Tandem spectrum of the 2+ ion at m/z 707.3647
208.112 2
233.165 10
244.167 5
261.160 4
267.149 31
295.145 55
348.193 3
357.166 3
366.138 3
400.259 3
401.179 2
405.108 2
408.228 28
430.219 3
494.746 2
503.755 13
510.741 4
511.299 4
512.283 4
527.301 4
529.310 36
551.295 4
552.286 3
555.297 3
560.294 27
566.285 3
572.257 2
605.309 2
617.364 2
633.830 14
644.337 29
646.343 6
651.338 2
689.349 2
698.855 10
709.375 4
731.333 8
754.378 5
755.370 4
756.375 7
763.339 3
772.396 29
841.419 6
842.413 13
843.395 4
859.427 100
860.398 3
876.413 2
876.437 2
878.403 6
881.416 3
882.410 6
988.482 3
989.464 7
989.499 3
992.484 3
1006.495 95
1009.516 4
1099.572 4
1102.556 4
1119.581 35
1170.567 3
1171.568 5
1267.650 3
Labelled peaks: 244.167 is y2, 529.310 is y4, 644.337 is y5, 772.396 is y6, 859.427 is y7, 430.219 is y7++, 1006.495 is y8, 503.755 is y8++, 1119.581 is y9, 560.294 is y9++, 633.830 is y10++, 295.145 is b2, 408.228 is b3, 555.297 is b4, 1170.567 is b9, 511.299 is y4-H2O, 512.283 is y4-NH3, 754.378 is y6-H2O, 755.370 is y6-NH3, 841.419 is y7-H2O, 988.482 is y8-H2O, 989.464 is y8-NH3, 494.746 is y8-H2O++, 1102.556 is y9-NH3, 551.295 is y9-H2O++, 267.149 is a2, 527.301 is a4, 698.855 is precursor-NH3++, 233.165 is int(FL-CO), 261.160 is int(FL), 348.193 is int(LFS), 401.179 is int(DER)
Hits:
* FFLFSQDERPK	70%
* FFIFSQDERPK	30%
Leucine and isoleucine cannot be told apart here.
Precursor neutral mass: 1412.715 Da

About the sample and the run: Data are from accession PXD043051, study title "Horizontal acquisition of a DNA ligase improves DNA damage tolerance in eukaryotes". The origin of the sample is Adineta vaga. Bdelloid rotifer Adineta vaga was exposed to X-ray radiation and its soluble proteome was compared with non-irradiated animals at several times after irradiation. The aim was to find proteins induced by ionizing radiation, such as a horizontally acquired DNA ligase. The sample: material: whole animal soluble protein extract. The peptides come from proteins digested with trypsin. Acquired on timsTOF Pro.